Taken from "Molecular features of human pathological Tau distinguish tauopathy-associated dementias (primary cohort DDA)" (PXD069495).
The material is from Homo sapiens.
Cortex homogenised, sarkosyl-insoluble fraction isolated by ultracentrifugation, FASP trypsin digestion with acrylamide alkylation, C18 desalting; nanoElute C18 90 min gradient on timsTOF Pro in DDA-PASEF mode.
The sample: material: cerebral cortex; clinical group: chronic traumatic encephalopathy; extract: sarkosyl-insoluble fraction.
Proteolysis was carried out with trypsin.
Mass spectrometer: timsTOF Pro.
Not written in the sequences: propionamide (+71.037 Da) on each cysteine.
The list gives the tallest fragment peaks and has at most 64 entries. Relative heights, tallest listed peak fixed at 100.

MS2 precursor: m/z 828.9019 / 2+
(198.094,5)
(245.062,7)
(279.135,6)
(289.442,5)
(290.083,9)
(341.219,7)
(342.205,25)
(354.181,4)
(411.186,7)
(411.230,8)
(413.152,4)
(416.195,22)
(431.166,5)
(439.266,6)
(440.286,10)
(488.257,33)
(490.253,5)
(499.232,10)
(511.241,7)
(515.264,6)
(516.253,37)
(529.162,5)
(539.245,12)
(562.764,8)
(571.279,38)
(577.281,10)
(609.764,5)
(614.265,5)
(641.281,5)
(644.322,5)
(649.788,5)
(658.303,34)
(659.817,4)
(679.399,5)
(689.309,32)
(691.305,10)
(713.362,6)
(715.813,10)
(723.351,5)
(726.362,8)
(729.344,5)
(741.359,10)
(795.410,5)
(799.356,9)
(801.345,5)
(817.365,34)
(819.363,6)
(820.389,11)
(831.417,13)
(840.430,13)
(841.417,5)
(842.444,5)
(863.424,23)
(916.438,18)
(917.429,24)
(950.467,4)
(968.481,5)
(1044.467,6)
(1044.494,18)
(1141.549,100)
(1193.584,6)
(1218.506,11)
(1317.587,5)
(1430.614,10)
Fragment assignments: 279.135 is y2 +PY | 416.195 is y3 +H | 515.264 is y4 +V | 689.309 is y5 +C | 817.365 is y6 +Q | 916.438 is y7 +V | 1044.494 is y8 +Q | 1141.549 is y9 +P | 571.279 is y9++ | 658.303 is y10++ +C | 1430.614 is y11 +D | 715.813 is y11++ | 342.205 is b3 +LLD | 516.253 is b4 +C | 741.359 is b6 +PQ | 840.430 is b7 +V | 968.481 is b8 +Q | 562.764 is y9-NH3++ | 649.788 is y10-NH3++ | 723.351 is b6-H2O | 950.467 is b8-H2O | 729.344 is b12-H2O++ | 488.257 is a4 | 713.362 is a6 | 820.389 is prec-NH3++ | 290.083 is DC internal | 499.232 is CPQV internal | 539.245 is QCVH internal | 726.362 is PQVQCV internal
Putative peptide: LLDCPQVQCVHPY
Chance of being right: 0.99
Alternative assignments: none found
Mods: only the fixed ones
Chemical formula: C73H113N19O21S2
Calculated mass: 1655.7800 Da
Share of listed intensity explained: 67%
Bonds covered: 10 of 12
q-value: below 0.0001
Protein's organism: Homo sapiens